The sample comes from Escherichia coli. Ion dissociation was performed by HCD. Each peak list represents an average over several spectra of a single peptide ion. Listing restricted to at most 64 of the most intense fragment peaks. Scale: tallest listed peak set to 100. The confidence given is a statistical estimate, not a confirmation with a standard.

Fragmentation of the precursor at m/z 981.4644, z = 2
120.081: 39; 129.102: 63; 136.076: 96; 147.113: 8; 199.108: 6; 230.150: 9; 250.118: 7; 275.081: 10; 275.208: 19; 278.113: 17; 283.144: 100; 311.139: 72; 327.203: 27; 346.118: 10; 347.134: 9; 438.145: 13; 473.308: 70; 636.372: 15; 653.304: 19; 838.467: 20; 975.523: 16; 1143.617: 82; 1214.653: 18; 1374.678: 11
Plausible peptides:
1. FYYNC(cam)APAHTTYPTKK 99%
Modified residues: carbamidomethylation on C5
Theoretical neutral mass: 1960.9142 Da
Explained intensity: 96%
Species: Escherichia coli
Peak identities: {"120.081": "imm F", "129.102": "y(1)-H2O+", "136.076": "imm Y", "147.113": "y(1)+", "199.108": "int PT", "230.150": "int TK", "250.118": "int YN-CO", "275.081": "int NC(cam)", "275.208": "y(2)+", "278.113": "int YN", "283.144": "a(2)+", "311.139": "b(2)+", "327.203": "int PTK", "346.118": "int NC(cam)A", "438.145": "int YNC(cam)", "473.308": "y(4)+", "636.372": "y(5)+", "838.467": "y(7)+", "975.523": "y(8)+", "1143.617": "y(10)+", "1214.653": "y(11)+", "1374.678": "y(12)+"}